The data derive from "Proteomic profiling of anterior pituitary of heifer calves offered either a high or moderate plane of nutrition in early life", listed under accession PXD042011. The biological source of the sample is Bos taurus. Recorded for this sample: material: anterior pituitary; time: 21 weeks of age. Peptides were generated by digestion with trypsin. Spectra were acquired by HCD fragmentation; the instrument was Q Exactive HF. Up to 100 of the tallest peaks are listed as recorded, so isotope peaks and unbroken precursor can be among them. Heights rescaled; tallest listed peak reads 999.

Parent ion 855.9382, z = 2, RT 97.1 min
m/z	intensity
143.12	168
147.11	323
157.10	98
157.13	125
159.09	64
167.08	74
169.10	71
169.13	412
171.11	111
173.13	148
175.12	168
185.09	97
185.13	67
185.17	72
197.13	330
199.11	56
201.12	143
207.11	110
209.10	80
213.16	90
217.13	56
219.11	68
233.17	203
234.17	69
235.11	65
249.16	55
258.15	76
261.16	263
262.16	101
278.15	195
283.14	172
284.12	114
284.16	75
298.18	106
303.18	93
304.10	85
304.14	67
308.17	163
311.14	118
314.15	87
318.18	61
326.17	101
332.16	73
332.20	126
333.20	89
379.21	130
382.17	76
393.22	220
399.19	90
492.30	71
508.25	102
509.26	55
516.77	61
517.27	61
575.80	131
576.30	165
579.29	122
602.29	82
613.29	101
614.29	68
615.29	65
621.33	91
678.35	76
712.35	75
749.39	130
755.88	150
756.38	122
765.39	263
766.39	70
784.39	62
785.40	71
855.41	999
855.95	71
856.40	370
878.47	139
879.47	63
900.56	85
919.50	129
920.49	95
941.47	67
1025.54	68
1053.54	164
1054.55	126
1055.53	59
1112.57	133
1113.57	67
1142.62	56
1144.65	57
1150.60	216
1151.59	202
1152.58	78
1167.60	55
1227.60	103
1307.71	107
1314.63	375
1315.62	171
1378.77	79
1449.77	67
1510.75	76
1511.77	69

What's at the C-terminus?
Arginine, written R.

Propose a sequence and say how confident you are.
{"SLPVSDSFLSVFEQR": 0.99}

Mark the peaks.
173.13: a2, 175.12: y1, 201.12: b2, 284.16: int PVS, 298.18: b3, 303.18: y2, 399.19: int PVSD, 579.29: y4, 678.35: y5, 755.88: y13++, 756.38: y13++ isotope, 765.39: y6, 766.39: y6 isotope, 878.47: y7, 879.47: y7 isotope, 1025.54: y8, 1112.57: y9, 1113.57: y9 isotope, 1227.60: y10, 1314.63: y11, 1510.75: y13

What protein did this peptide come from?
Complement component C8 gamma chain (C8G, A0A3Q1MRQ2), residues 304 to 318.

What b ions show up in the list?
b2 and b3.

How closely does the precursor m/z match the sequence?
The error is -0.4 ppm, given a calculated m/z of 855.9385.